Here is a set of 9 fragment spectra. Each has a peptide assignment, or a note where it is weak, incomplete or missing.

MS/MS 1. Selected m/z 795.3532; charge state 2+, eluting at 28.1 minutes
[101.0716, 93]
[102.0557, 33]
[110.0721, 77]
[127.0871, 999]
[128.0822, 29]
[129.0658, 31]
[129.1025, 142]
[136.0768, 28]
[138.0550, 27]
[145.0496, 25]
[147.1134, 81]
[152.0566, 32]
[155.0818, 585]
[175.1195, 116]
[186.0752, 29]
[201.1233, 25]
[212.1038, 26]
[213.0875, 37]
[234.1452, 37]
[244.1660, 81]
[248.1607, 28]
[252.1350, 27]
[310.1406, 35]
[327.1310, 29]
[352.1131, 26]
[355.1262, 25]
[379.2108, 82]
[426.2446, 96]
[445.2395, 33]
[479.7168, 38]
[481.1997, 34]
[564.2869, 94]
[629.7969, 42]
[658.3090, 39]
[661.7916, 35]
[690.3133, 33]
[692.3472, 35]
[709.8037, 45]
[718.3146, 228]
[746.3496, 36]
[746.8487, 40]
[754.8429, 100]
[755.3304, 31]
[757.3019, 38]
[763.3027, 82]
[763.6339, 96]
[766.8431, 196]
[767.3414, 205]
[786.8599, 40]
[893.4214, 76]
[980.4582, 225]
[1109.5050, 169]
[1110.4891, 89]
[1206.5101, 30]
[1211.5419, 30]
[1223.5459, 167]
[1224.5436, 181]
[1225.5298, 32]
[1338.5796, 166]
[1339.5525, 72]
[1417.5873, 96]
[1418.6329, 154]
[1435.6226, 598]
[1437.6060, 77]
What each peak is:
* 101.07 = Q immonium
* 102.06 = E immonium
* 127.09 = a2
* 155.08 = b2
* 175.12 = y1
* 213.09 = int(PN[Deamidated])
* 252.14 = b3
* 310.14 = int(PPN[Deamidated])
* 327.13 = int(PN[Deamidated]N)
* 379.21 = y3
* 481.20 = b5
* 564.29 = y5
* 692.35 = y6
* 709.80 = y13-NH3^2
* 718.31 = y13^2
* 766.84 = y14^2
* 767.34 = y14^2+i
* 893.42 = y8
* 980.46 = y9
* 1109.51 = y10
* 1206.51 = y11-NH3
* 1223.55 = y11
* 1224.54 = y11+i
* 1338.58 = y12
* 1435.62 = y13
Peptide matches:
  GPPN[Deamidated]NESSNQGQGFR (confidence 85%)
  GPPNN[Deamidated]ESSNQGQGFR (confidence 15%)
The doubt is over which residue is modified.
Mods: deamidation on N4
Precursor error: +3.3 ppm
Residues whose order the peaks leave open: S8-N9, G11-Q12, G13-F14

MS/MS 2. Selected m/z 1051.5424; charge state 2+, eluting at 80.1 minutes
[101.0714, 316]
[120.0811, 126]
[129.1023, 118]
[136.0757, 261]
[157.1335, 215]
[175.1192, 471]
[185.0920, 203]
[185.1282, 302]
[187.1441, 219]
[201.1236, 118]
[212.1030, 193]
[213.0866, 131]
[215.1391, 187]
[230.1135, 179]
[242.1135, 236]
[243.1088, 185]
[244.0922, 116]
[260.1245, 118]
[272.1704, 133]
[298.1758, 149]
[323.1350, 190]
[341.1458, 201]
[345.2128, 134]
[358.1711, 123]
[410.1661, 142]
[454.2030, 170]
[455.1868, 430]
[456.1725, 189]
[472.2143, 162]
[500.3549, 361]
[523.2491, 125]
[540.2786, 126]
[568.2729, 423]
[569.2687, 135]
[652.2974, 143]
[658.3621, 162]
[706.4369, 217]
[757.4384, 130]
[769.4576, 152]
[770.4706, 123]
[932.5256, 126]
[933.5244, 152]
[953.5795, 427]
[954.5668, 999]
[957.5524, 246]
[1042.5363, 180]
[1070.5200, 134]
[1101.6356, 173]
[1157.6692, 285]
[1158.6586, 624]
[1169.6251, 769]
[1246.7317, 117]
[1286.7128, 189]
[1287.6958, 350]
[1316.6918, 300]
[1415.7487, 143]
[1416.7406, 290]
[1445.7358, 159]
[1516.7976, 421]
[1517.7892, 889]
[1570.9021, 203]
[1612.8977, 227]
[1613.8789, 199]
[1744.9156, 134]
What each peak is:
* 101.07 = a1
* 120.08 = F immonium
* 175.12 = y1
* 187.14 = int(IT-CO)
* 212.10 = b2-H2O
* 213.09 = b2-NH3
* 215.14 = int(IT)
* 230.11 = b2
* 243.11 = int(QN)
* 341.15 = b3-NH3
* 358.17 = b3
* 454.20 = b4-H2O
* 455.19 = b4-NH3
* 472.21 = b4
* 500.35 = y4
* 568.27 = b5-NH3
* 954.57 = y8
* 1042.54 = precursor-H2O^2
* 1101.64 = y9
* 1158.66 = y10
* 1287.70 = y11
* 1416.74 = y12
* 1517.79 = y13
* 1744.92 = y15
Peptide matches:
  QTQNITEEGFPEIN[Deamidated]LLVR (confidence 98%)
Mods: deamidation on N14
Precursor error: +0.5 ppm
Organism: Drosophila melanogaster
Residues whose order the peaks leave open: Q1-T2, P11-N14, L15-V17

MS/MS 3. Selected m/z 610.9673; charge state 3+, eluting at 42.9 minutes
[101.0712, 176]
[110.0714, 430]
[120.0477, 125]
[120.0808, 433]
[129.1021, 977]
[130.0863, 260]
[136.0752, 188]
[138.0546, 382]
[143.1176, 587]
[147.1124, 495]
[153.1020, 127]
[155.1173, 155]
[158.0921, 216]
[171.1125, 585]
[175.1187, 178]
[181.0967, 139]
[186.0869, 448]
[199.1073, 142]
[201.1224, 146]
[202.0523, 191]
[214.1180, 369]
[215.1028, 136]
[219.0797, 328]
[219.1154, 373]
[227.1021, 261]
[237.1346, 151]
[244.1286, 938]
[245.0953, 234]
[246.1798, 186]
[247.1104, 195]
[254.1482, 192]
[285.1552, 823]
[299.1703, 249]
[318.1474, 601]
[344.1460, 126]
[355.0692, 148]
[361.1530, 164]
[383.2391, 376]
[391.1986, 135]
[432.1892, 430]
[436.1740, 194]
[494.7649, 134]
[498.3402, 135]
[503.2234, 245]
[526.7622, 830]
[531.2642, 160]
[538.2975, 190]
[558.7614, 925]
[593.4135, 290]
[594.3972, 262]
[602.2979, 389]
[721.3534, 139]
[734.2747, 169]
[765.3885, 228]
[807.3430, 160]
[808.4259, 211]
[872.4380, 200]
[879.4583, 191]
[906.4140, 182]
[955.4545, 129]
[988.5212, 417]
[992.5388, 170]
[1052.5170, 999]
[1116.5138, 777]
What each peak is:
* 110.07 = H immonium
* 129.10 = y1-H2O
* 130.09 = y1-NH3
* 143.12 = a2
* 147.11 = y1
* 153.10 = b2-H2O
* 171.11 = b2
* 246.18 = y2
* 254.15 = b3-CH4SO
* 285.16 = int(VNA)
* 299.17 = int(NAI)
* 318.15 = b3
* 361.15 = int(M[Oxidation]VN)
* 383.24 = y3
* 432.19 = int(AM[Oxidation]VN)
* 538.30 = b6-CH4SO
* 558.76 = y9^2
* 602.30 = b6
* 1116.51 = y9
Peptide matches:
  VAM[Oxidation]VNAIPMNM[Dioxidation]LDHVK (confidence 60%)
  VAM[Oxidation]VNAIPM[Dioxidation]NMLDHVK (confidence 25%)
The doubt is over which residue is modified.
Organism: Drosophila melanogaster

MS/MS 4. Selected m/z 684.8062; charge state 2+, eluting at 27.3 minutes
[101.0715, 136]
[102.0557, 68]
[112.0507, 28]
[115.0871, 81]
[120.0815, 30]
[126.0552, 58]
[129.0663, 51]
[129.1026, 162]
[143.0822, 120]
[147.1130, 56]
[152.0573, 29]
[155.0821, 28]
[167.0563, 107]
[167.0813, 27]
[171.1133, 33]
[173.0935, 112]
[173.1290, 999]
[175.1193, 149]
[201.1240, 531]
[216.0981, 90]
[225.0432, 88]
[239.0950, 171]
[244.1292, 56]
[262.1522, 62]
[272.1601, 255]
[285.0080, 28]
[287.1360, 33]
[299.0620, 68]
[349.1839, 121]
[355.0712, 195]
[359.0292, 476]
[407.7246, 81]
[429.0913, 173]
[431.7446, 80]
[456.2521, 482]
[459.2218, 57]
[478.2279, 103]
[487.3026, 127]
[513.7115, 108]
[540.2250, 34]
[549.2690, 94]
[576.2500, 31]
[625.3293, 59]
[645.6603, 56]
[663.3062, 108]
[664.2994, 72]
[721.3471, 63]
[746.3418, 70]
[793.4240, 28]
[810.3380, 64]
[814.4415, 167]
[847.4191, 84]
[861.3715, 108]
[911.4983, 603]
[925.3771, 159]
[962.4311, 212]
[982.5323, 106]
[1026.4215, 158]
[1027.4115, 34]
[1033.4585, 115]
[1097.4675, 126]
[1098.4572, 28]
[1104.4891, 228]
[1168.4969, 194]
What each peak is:
* 102.06 = E immonium
* 173.13 = a2
* 175.12 = y1
* 201.12 = b2
* 244.13 = int(AAT)
* 262.15 = y2
* 272.16 = b3
* 349.18 = y3
* 478.23 = y4
* 513.71 = y9^2
* 540.23 = y10-H2O^2
* 549.27 = y5
* 663.31 = y6
* 746.34 = y7-CH4SO
* 810.34 = y7
* 861.37 = y8-CH4SO
* 925.38 = y8
* 1026.42 = y9
* 1033.46 = y10-CH4SO
* 1097.47 = y10
* 1104.49 = y11-CH4SO
* 1168.50 = y11
Peptide matches:
  TVAATN[Deamidated]M[Oxidation]NAESSR (confidence 98%)
Mods: deamidation on N6 and oxidation on M7
Precursor error: -0.6 ppm
Residues whose order the peaks leave open: T1-V2

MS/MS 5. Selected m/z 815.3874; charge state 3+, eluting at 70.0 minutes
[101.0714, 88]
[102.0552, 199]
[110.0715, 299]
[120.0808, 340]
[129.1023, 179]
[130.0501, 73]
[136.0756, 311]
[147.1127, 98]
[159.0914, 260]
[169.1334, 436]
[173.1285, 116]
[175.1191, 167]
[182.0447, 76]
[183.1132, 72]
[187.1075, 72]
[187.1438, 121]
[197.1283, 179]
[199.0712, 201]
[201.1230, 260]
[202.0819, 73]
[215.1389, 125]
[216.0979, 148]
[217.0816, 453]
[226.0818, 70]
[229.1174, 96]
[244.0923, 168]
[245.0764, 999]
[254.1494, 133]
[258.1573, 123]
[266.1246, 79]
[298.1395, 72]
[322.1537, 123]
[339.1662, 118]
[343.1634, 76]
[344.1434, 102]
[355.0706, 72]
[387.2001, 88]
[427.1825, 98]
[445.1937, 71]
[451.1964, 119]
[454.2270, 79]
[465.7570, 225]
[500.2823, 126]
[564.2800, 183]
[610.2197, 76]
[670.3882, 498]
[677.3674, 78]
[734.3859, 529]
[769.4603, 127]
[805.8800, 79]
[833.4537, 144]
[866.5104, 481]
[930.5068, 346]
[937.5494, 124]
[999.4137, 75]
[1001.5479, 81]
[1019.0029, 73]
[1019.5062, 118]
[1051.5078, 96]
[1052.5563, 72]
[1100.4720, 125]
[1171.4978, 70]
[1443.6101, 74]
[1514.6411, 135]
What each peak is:
* 101.07 = Q immonium
* 102.06 = E immonium
* 110.07 = H immonium
* 120.08 = F immonium
* 169.13 = int(PV-CO)
* 173.13 = int(VT-CO)
* 175.12 = y1
* 183.11 = int(VT-H2O)
* 187.14 = int(TL-CO)
* 197.13 = int(PV)
* 201.12 = int(VT)
* 215.14 = int(TL)
* 217.08 = a2
* 229.12 = int(EV)
* 245.08 = b2
* 254.15 = int(PVG)
* 258.16 = y2-CH4SO
* 266.12 = int(HQ)
* 322.15 = y2
* 344.14 = b3
* 387.20 = y3-CH4SO
* 427.18 = b4-H2O
* 445.19 = b4
* 451.20 = y3
* 465.76 = y8^2
* 500.28 = y4-CH4SO
* 564.28 = y4
* 670.39 = y6-CH4SO
* 677.37 = y5
* 734.39 = y6
* 769.46 = y7-CH4SO
* 805.88 = y14^2
* 833.45 = y7
* 866.51 = y8-CH4SO
* 930.51 = y8
* 937.55 = y9-CH4SO
* 1001.55 = y9
* 1443.61 = b12
* 1514.64 = b13
Peptide matches:
  N[Deamidated]EVTLEFHQNDDAPVGLLEM[Oxidation]R (confidence 98%)
Mods: deamidation on N1 and oxidation on M20
Precursor error: +3.2 ppm
Organism: Drosophila melanogaster
Residues whose order the peaks leave open: N1-E2, L5-F7, H8-D12

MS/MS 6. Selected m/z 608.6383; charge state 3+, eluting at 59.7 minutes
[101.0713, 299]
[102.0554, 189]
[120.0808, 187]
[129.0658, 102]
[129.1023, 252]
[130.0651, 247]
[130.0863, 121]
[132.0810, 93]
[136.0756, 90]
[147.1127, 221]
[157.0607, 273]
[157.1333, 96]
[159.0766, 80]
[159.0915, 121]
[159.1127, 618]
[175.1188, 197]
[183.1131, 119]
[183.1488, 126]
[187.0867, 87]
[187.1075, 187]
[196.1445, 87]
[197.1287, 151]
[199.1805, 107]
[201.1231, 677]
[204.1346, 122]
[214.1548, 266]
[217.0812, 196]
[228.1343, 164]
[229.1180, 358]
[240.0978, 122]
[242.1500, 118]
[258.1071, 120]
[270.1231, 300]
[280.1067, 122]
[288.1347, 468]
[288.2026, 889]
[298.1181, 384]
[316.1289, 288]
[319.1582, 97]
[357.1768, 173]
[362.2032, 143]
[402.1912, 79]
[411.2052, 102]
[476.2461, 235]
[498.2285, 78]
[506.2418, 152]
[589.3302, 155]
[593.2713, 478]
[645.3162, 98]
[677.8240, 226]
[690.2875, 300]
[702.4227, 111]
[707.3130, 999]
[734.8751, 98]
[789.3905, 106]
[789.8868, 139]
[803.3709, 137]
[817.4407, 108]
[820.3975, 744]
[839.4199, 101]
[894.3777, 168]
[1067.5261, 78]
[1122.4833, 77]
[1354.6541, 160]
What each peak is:
* 101.07 = Q immonium
* 102.06 = E immonium
* 129.10 = y1-H2O
* 130.09 = y1-NH3
* 147.11 = y1
* 201.12 = a2
* 229.12 = b2
* 357.18 = b3
* 362.20 = y3
* 411.21 = y7-H2O^2
* 476.25 = y4
* 589.33 = y5
* 677.82 = y12^2
* 702.42 = y6
* 789.39 = y14-H2O^2
* 789.89 = y14-NH3^2
* 839.42 = y7
* 1067.53 = y9
* 1122.48 = b10
* 1354.65 = y12
Peptide matches:
  VEQISAEDIDLINSQK + a sodium ion in place of a proton (+21.982 Da) (site open) (confidence 90%)
Organism: Drosophila melanogaster

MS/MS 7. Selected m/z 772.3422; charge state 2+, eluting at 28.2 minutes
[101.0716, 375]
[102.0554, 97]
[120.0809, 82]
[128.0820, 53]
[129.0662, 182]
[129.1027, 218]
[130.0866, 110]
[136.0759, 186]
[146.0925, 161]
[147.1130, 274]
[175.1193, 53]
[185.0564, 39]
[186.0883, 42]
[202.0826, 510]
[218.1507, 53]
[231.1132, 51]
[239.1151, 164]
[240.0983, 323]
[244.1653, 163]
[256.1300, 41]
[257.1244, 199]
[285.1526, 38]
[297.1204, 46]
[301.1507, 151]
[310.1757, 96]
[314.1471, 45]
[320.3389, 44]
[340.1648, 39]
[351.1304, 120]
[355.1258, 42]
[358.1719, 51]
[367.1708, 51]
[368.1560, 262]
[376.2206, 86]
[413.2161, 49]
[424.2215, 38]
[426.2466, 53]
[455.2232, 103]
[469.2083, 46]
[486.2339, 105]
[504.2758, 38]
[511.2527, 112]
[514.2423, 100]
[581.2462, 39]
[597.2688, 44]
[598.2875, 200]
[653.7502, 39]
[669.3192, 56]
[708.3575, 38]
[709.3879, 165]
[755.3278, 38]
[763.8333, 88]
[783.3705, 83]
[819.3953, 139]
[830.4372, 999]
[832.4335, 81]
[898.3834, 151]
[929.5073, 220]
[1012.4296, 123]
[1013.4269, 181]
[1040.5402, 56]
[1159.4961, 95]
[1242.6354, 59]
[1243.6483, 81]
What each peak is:
* 101.07 = a1
* 120.08 = F immonium
* 129.10 = y1-H2O
* 130.09 = y1-NH3
* 136.08 = Y immonium
* 147.11 = y1
* 239.12 = b2-H2O
* 240.10 = b2-NH3
* 257.12 = b2
* 310.18 = y2
* 367.17 = b3-H2O
* 368.16 = b3-NH3
* 424.22 = y3
* 511.25 = y4
* 514.24 = b4-H2O
* 581.25 = y5-NH3
* 598.29 = y5
* 669.32 = y6
* 763.83 = precursor-NH3^2
* 783.37 = y7
* 898.38 = y8
* 1012.43 = y9
* 1159.50 = y10
Peptide matches:
  QQQFNN[Deamidated]NASSNYK (confidence 85%)
  QQQFNNN[Deamidated]ASSNYK (confidence 5%)
The doubt is over which residue is modified.
Mods: deamidation on N6
Precursor error: -0.0 ppm
Organism: Drosophila melanogaster
Residues whose order the peaks leave open: none

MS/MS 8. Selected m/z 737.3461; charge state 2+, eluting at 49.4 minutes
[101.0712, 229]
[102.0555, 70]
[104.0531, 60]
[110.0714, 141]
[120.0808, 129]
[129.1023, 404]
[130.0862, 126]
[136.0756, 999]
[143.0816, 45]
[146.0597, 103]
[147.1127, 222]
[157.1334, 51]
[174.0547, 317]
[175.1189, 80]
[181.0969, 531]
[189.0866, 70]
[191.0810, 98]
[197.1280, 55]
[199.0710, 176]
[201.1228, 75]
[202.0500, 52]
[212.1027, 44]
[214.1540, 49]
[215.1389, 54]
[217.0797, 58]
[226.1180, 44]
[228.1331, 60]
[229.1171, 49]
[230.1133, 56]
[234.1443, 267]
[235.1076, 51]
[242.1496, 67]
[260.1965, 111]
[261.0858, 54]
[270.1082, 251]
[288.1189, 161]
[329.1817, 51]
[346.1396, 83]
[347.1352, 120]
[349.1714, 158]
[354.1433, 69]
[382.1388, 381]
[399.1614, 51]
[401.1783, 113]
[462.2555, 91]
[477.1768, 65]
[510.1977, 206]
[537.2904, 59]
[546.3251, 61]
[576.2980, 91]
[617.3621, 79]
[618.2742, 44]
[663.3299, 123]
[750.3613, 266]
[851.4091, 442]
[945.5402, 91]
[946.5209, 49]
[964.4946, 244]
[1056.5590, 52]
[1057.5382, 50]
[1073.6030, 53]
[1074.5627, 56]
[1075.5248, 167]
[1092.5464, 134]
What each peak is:
* 101.07 = Q immonium
* 129.10 = y1-H2O
* 130.09 = y1-NH3
* 136.08 = Y immonium
* 147.11 = y1
* 189.09 = int(TS)
* 197.13 = int(LT-H2O)
* 201.12 = int(LD-CO)
* 214.15 = int(QL-CO)
* 215.14 = int(LT)
* 228.13 = int(NL)
* 229.12 = int(LD)
* 234.14 = y2
* 242.15 = int(QL)
* 347.14 = int(W[Dioxidation]Q)
* 349.17 = y3
* 354.14 = a2
* 382.14 = b2
* 462.26 = y4
* 510.20 = b3
* 576.30 = y5
* 663.33 = y6
* 750.36 = y7
* 851.41 = y8
* 964.49 = y9
* 1075.52 = y10-NH3
* 1092.55 = y10
Peptide matches:
  YW[Dioxidation]QLTSSNLDSK (confidence 90%)
Mods: dioxidation on W2
Precursor error: -0.5 ppm
Residues whose order the peaks leave open: Y1-W2

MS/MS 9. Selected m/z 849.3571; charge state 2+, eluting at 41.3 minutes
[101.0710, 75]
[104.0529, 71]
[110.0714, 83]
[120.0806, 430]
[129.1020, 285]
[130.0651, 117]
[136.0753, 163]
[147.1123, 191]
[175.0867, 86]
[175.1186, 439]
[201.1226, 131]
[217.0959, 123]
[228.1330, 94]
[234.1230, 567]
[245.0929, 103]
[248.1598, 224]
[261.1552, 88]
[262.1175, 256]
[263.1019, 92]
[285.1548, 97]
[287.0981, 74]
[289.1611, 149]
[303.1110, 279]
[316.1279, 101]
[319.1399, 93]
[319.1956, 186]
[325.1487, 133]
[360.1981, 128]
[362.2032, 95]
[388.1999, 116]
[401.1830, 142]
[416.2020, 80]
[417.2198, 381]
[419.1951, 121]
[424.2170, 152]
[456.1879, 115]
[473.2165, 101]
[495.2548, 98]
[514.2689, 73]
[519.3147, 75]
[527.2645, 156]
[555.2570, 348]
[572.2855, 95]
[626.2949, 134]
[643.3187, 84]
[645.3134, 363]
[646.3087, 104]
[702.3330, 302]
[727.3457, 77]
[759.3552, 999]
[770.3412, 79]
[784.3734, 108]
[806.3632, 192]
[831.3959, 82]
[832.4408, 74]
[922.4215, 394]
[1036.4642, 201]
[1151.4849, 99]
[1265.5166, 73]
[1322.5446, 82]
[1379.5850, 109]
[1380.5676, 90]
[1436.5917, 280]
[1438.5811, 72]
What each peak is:
* 104.05 = M immonium
* 120.08 = F immonium
* 136.08 = Y immonium
* 175.12 = y1
* 234.12 = a2
* 245.09 = b2-NH3
* 262.12 = b2
* 287.10 = int(GNN[Deamidated])
* 289.16 = y2
* 319.14 = b3
* 360.20 = y3
* 417.22 = y4
* 645.31 = y6
* 702.33 = y7
* 759.36 = y8
* 922.42 = y9
* 1036.46 = y10
* 1151.48 = y11
* 1265.52 = y12
* 1322.54 = y13
* 1379.59 = y14
* 1436.59 = y15
Peptide matches:
  NFGGGNN[Deamidated]NYGGPMGANR (confidence 90%)
  NFGGGN[Deamidated]NNYGGPMGANR (confidence 5%)
The doubt is over which residue is modified.
Mods: deamidation on N7
Precursor error: -0.9 ppm
Residues whose order the peaks leave open: N1-F2, P12-M13

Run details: Biological source: Drosophila melanogaster. Cleavage enzyme: trypsin. Run on Q Exactive, fragmented with HCD.